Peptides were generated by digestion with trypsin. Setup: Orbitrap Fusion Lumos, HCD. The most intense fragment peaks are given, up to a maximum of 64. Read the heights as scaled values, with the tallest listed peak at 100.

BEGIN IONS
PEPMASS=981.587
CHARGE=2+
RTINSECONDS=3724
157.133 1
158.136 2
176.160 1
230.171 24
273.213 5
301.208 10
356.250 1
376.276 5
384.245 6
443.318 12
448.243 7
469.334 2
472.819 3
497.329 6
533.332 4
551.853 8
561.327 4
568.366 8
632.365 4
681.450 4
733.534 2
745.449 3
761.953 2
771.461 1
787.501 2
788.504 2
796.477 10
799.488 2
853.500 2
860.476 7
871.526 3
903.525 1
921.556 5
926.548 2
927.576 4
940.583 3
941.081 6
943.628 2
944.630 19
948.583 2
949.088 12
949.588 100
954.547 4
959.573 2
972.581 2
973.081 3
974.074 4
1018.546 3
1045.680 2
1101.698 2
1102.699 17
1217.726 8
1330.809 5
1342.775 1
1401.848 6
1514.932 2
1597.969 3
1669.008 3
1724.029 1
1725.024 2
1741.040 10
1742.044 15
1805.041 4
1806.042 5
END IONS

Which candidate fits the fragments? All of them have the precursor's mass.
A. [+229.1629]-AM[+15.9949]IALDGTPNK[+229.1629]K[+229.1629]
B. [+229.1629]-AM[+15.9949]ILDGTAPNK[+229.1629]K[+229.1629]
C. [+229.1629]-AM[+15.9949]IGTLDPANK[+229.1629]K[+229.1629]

Candidate A: [+229.1629]-AM[+15.9949]IALDGTPNK[+229.1629]K[+229.1629]. Matched b and y fragment ions: 17 for A, 9 for B and 7 for C.

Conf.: 99%
Interpreted peaks:
mz,ion
376.276,y1+
733.534,y2+
944.630,y4+
1045.680,y5+
1102.699,y6+
551.853,y6++
1217.726,y7+
1330.809,y8+
1401.848,y9+
1514.932,y10+
301.208,b1+
448.243,b2+
561.327,b3+
632.365,b4+
745.449,b5+
860.476,b6+
1018.546,b8+
1597.969,y11-CH4SO+
384.245,b2-CH4SO+
497.329,b3-CH4SO+
568.366,b4-CH4SO+
681.450,b5-CH4SO+
796.477,b6-CH4SO+
853.500,b7-CH4SO+
954.547,b8-CH4SO+
273.213,a1+
533.332,a3+
949.588,prec-CH4SO++
972.581,prec-H2O++
973.081,prec-NH3++
230.171,whole tag